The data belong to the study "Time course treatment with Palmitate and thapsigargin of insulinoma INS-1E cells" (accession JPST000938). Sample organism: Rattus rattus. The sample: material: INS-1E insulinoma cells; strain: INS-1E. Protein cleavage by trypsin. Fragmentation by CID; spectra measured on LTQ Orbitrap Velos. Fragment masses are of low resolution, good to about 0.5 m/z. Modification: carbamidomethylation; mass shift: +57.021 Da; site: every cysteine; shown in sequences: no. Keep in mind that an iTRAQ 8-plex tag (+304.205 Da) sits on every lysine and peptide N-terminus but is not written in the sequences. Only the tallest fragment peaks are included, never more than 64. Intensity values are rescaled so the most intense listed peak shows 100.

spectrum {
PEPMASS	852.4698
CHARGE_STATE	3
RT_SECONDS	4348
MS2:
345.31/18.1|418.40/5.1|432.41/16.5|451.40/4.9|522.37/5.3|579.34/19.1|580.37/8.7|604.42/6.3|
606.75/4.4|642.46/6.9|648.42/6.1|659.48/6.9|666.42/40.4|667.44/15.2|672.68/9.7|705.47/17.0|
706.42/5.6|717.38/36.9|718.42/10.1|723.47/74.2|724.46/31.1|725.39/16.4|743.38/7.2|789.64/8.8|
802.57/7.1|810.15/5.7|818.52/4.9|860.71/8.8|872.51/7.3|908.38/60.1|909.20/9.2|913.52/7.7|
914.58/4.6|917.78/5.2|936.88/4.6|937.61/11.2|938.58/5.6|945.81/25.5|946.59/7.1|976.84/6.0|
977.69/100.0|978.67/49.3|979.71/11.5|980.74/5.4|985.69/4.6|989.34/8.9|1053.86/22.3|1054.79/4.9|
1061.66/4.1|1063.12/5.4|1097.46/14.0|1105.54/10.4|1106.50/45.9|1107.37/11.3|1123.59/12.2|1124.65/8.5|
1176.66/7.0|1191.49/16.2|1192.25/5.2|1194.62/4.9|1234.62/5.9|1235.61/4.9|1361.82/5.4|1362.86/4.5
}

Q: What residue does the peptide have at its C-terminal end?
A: Arginine (R)

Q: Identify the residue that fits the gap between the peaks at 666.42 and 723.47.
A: With a residue mass of 57.02, glycine (G) matches the gap of 57.05.

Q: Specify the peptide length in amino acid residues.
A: The peptide is 22 residues long.

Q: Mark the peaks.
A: [(345.31, "y3 +GLR"), (432.41, "y4 +S"), (579.34, "y5 +F"), (666.42, "y6 +S"), (723.47, "y7 +G"), (937.61, "y9 +TL"), (1123.59, "y11 +GE"), (1194.62, "y12 +A"), (976.84, "y19++"), (418.40, "b1 +L"), (604.42, "b3 +GE"), (977.69, "b6 +LLF"), (1361.82, "b10"), (810.15, "b13++ +AGE"), (860.71, "b14++ +T"), (945.81, "b16++ +LG"), (989.34, "b17++ +S"), (1106.50, "b19++ +FS"), (1191.49, "b21++ +GL"), (648.42, "y6-H2O"), (705.47, "y7-H2O"), (818.52, "y8-H2O"), (1176.66, "y12-H2O"), (908.38, "b15-H2O++"), (1053.86, "b18-H2O++"), (1097.46, "b19-H2O++"), (802.57, "a5"), (717.38, "b11++ or b4"), (580.37, "y5 isotope"), (667.44, "y6 isotope"), (724.46, "y7 isotope"), (938.58, "y9 isotope"), (978.67, "b6 isotope"), (1124.65, "y11 isotope"), (1362.86, "b10 isotope")]

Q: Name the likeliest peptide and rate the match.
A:
  LGELLFPSSLAGETLGSFSGLR: secure, 99%

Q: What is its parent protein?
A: Nucleoporin 214 (Nup214, D4ACK1, Rattus norvegicus), residues 1390 to 1411.

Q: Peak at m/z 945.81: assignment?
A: Identity of m/z 945.81: b16++ - the first 16 residues (LGELLFPSSLAGETLG), charge 2+.

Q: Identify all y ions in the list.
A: y3, y4, y5, y6, y7, y9, y11, y12 and y19.

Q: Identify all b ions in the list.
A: b1, b3, b6, b10, b13, b14, b16, b17, b19 and b21.